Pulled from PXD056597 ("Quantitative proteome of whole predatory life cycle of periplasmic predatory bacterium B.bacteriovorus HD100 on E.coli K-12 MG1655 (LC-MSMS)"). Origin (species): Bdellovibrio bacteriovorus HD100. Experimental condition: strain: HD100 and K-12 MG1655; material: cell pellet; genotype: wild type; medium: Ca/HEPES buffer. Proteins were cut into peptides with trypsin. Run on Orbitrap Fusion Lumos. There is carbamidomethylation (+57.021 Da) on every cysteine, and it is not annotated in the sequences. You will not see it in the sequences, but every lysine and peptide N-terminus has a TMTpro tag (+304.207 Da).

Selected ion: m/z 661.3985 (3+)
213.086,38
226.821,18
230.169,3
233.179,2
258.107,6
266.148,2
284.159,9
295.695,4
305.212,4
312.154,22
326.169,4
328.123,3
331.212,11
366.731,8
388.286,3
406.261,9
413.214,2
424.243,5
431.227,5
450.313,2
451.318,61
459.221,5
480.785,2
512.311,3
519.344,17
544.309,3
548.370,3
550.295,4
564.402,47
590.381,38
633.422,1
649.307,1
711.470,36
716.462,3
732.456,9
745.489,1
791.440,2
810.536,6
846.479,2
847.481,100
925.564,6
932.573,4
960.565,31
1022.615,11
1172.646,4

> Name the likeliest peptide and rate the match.
TIAAADLPDVFLK - 99%

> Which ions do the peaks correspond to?
- 451.318: y1
- 564.402: y2
- 711.470: y3
- 810.536: y4
- 925.564: y5
- 1022.615: y6
- 406.261: b1
- 519.344: b2
- 590.381: b3
- 732.456: b5
- 847.481: b6
- 960.565: b7
- 1172.646: b9
- 932.573: a7
- 213.086: int. PD
- 258.107: int. AAD
- 312.154: int. PDV
- 326.169: int. DLP
- 459.221: int. PDVF
- 305.212: tag ion

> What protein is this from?
Cell wall surface anchor family protein (Bd0884, Q6MPH0), residues 536 to 548.

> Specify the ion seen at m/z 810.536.
Ion y4 is the peak at m/z 810.536: the last 4 residues (VFLK), charge 1+.